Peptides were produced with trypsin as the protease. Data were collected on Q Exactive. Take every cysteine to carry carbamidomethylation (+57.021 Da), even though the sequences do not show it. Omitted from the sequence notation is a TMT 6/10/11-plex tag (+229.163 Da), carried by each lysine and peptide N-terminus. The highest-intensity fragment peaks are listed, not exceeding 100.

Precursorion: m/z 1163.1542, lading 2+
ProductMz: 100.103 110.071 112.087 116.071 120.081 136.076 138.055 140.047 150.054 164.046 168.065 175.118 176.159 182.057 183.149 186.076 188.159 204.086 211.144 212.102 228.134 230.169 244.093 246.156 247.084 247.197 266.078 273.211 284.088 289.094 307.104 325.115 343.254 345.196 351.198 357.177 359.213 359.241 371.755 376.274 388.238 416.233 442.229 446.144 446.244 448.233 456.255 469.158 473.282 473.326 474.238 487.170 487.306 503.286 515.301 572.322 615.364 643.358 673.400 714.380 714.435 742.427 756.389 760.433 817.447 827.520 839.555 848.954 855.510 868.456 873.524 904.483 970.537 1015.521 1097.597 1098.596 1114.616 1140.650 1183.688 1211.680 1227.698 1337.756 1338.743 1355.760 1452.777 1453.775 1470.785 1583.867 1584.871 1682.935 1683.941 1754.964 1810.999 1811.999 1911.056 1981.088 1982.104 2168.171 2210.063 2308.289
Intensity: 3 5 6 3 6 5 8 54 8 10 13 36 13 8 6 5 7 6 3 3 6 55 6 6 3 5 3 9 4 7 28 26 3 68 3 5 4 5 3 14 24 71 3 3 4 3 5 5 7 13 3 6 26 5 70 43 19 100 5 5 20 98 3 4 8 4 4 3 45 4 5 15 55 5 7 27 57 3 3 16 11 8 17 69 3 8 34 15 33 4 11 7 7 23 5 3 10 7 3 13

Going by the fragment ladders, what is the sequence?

For precursor m/z 1163.1542 and charge 2+: neutral mass 2324.294 Da.

y ladder as read from the C-terminus, with water plus a proton (19.018) as the base:
y1 175.118: +156.100 = R
y2 246.156: +71.038 = A
y3 359.241: +113.085 = L/I
y4 473.282: +114.041 = N
y6 673.400: +200.118 = a mass that would fit L/I + S, or T + V
y7 760.433: +87.033 = S
y8 817.447: +57.014 = G
y9 904.483: +87.036 = S
y11 1114.616: +210.133 = a mass that would fit L/I + P
y12 1227.698: +113.082 = L/I
y13 1355.760: +128.062 = Q
y14 1470.785: +115.025 = maybe D
y15 1583.867: +113.082 = L/I
y16 1682.935: +99.068 = V
y(n) 1810.999: +128.064 = a mass that would fit Q, or A + G
y(n) 1981.088: +170.089 = a mass that would fit A + V, or G + L/I
Spacing between the final y ion and MH+: 344.21 = D with the terminal +229.16

We read the b series from the N-terminus, starting from a proton (1.007):
b1 345.196: +344.189 = D with the terminal +229.16
b2 416.233: +71.037 = A
b3 515.301: +99.068 = V
b4 572.322: +57.021 = G
b5 643.358: +71.036 = A
b6 742.427: +99.069 = V
b7 855.510: +113.083 = L/I
b8 970.537: +115.027 = maybe D
b9 1098.596: +128.059 = Q
b10 1211.680: +113.084 = L/I

These steps get as far as DAVGAVL(115.027 Da)QL(210.133 Da)SGS(200.118 Da)NLAR, leaving the gaps open. L stands for leucine or isoleucine, which have the same mass.

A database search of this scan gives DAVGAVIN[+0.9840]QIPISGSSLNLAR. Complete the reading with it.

115.027 Da is N[+0.9840], whose residues add up to 115.027.
210.133 Da is PI, whose residues add up to 210.137.
200.118 Da is SL, whose residues add up to 200.116.
Its calculated mass is 2324.290 Da, and the precursor gives 2324.294.

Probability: 99%
Explained peaks: 112.087 -> imm. R-NH3 | 175.118 -> y1 | 183.149 -> internal IP-CO | 211.144 -> internal IP | 228.134 -> internal LN | 230.169 -> intact tag | 244.093 -> internal N[+0.9840]Q | 246.156 -> y2 | 345.196 -> b1 | 357.177 -> internal IN[+0.9840]Q | 359.241 -> y3 | 388.238 -> a2 | 416.233 -> b2 | 442.229 -> internal PISGS | 456.255 -> y4-NH3 | 473.282 -> y4 | 487.306 -> a3 | 515.301 -> b3 | 572.322 -> b4 | 615.364 -> a5 | 643.358 -> b5 | 673.400 -> y6 | 714.435 -> a6 | 742.427 -> b6 | 760.433 -> y7 | 817.447 -> y8 | 827.520 -> a7 | 855.510 -> b7 | 904.483 -> y9 | 970.537 -> b8 | 1097.597 -> y11-NH3 | 1098.596 -> b9 | 1114.616 -> y11 | 1183.688 -> a10 | 1211.680 -> b10 | 1227.698 -> y12 | 1337.756 -> y13-H2O | 1338.743 -> y13-NH3 | 1355.760 -> y13 | 1452.777 -> y14-H2O | 1470.785 -> y14 | 1583.867 -> y15 | 1682.935 -> y16 | 1810.999 -> y18 | 1981.088 -> y20